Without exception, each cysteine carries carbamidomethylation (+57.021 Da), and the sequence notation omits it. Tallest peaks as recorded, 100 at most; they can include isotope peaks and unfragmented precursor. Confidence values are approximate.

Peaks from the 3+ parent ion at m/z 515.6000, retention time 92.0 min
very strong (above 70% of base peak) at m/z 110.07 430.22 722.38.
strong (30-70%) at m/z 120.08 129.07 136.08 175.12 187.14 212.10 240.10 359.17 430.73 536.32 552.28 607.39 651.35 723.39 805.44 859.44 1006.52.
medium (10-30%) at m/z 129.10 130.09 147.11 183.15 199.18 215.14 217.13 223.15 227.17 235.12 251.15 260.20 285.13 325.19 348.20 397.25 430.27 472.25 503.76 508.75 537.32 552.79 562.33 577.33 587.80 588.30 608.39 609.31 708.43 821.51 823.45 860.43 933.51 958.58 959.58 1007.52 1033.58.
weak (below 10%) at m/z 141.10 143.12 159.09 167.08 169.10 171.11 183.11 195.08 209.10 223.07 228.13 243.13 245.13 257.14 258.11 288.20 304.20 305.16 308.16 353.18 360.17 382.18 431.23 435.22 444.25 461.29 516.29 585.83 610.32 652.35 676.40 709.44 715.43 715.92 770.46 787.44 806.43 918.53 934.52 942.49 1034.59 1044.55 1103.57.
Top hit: EQIAPFHADFTIR
Reliability: high
Molecular formula: C71H105N19O20
Precursor error: -0.1 ppm
Cleavages seen: 10 of 12
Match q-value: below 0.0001
Residues whose order the peaks leave open: E1-Q2, F10-T11
Labelled peaks: Imm-H at 110.07, Imm-F at 120.08, y(1) at 175.12, b(2)-18 at 240.10, b(2) at 258.11, y(2) at 288.20, b(3)-18 at 353.18, internal PFH at 382.18, y(7)(2+) at 430.22, y(7)(2+) isotope at 430.73, y(7)(2+) 2nd isotope at 431.23, y(8)(2+) at 503.76, y(4) at 536.32, y(4) isotope at 537.32, y(9)(2+) at 552.28, y(9)(2+) isotope at 552.79, y(10)(2+) at 587.80, y(10)(2+) isotope at 588.30, y(5) at 651.35, y(5) isotope at 652.35, y(6) at 722.38, y(6) isotope at 723.39, y(7) at 859.44, y(8) at 1006.52, y(8) isotope at 1007.52, y(9) at 1103.57
Probably mixed in: IPNFLHLTPIHIK, charge 3, m/z 514.98; its peaks: y(1) at 147.11, y(2) at 260.20, b(3) at 325.19, y(3) at 397.25, b(4) at 472.25, y(5) at 607.39, y(6) at 708.43, y(8) at 958.58, b(9) at 1033.58

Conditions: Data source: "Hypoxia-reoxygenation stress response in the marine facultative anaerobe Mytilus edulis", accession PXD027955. The sample material stems from Mytilus edulis. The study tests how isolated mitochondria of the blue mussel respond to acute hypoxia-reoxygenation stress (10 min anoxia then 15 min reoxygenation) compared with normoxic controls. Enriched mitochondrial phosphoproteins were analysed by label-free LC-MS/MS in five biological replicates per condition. Recorded for this sample: material: digestive gland mitochondria; extract: phosphoprotein enrichment; treatment: hypoxia-reoxygenation (10 min anoxia, 15 min reoxygenation). The sample was digested using trypsin. Instrument of acquisition: Q Exactive.